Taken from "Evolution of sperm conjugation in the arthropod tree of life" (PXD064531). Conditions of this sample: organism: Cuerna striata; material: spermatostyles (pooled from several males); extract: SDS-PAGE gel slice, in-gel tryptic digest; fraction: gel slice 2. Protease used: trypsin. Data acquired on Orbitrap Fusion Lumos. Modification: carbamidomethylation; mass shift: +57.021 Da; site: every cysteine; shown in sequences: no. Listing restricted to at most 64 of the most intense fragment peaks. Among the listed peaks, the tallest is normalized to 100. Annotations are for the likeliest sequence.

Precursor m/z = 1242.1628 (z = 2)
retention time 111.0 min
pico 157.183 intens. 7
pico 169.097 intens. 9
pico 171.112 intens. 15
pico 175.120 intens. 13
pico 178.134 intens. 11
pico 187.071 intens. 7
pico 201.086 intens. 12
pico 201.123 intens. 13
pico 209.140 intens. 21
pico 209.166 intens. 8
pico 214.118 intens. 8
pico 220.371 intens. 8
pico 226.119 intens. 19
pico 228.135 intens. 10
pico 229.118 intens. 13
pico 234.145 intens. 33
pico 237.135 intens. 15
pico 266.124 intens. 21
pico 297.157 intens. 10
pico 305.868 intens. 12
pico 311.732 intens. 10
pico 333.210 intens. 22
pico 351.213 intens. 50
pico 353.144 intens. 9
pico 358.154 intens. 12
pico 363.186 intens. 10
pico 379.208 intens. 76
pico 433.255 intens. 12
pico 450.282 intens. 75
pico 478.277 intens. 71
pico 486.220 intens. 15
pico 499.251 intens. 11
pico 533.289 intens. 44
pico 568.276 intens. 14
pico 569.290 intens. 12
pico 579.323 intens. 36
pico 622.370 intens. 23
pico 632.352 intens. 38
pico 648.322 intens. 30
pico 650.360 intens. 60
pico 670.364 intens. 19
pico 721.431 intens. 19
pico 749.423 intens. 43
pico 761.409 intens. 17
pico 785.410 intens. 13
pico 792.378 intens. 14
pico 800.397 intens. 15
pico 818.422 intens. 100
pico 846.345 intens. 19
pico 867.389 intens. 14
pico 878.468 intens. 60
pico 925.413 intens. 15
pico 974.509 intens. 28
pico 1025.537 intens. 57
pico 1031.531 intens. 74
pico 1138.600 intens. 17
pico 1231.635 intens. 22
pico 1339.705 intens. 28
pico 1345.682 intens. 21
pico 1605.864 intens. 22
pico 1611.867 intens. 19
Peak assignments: 234.145: y2 | 333.210: y3 | 533.289: y5 | 648.322: y6 | 761.409: y7 | 818.422: y8 | 974.509: y10 | 1031.531: y11 | 1231.635: y13 | 1345.682: y14 | 1605.864: y16 | 171.112: b2 | 379.208: b4 | 478.277: b5 | 579.323: b6 | 650.360: b7 | 749.423: b8 | 878.468: b9 | 1025.537: b10 | 1339.705: b13 | 670.364: b13++ | 632.352: b7-H2O | 351.213: a4 | 450.282: a5 | 721.431: a8 | 187.071: int DA | 201.086: int AE | 201.123: int VT | 209.140: int HV-CO | 214.118: int GGV | 228.135: int LN | 229.118: int VE | 237.135: int HV | 266.124: int GAH
Proposed peptide: LGAHVTAVEFLNSIGGVGIDAEVSK
Certainty: confident
Molecular formula: C110H179N29O36 | Calculated mass: 2482.3068 Da | Share of listed intensity explained: 77% | Cleavages seen: 19 of 24